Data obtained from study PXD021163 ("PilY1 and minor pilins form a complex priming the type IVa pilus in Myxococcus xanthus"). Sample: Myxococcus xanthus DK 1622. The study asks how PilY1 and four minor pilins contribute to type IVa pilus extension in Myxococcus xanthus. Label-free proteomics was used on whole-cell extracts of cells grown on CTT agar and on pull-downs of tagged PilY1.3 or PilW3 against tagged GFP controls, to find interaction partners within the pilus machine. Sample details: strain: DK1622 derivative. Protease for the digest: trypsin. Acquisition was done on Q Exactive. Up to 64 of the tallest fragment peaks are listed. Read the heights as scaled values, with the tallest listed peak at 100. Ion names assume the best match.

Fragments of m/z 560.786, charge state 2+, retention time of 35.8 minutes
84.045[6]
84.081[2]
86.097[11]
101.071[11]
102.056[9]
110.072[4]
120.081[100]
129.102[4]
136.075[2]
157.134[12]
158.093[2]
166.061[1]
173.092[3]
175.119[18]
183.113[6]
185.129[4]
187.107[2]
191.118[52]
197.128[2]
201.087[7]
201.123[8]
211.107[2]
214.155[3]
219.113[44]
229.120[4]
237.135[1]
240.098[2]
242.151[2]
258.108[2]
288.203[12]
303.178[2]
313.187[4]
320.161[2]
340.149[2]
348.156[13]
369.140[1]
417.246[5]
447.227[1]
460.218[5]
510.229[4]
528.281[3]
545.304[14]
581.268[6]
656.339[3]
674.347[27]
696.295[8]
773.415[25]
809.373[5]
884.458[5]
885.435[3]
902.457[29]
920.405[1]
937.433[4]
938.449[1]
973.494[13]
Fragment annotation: {"F immonium": 120.081, "a2": 191.118, "b2": 219.113, "y7": 902.457, "y5": 674.347, "y6": 773.415, "y1": 175.119, "y4": 545.304, "b3": 348.156, "y8": 973.494, "y2": 288.203, "L/I immonium": 86.097, "Q immonium": 101.071, "E immonium": 102.056, "int EV-CO": 201.123, "int AE": 201.087, "E-H2O immonium": 84.045, "y3": 417.246, "int EV": 229.120, "y7-NH3": 885.435, "int AE-CO": 173.092, "y5-H2O": 656.339, "y4-NH3": 528.281, "a3": 320.161, "y1-NH3": 158.093, "int EQ": 258.108, "int EV-H2O": 211.107, "int EQ-H2O": 240.098, "b4": 447.227}
Sequence: FAEVEQEIR
Confidence: 0.99
PTMs: none
Calculated mass: 1119.5560 Da
Share of listed intensity explained: 82%
Backbone bonds with an ion: 8 of 8
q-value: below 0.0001
From protein: Transcriptional regulator, LysR family (MXAN_1402, Q1DCG4)
Protein positions: 75-83
Observed mass: 1119.557 Da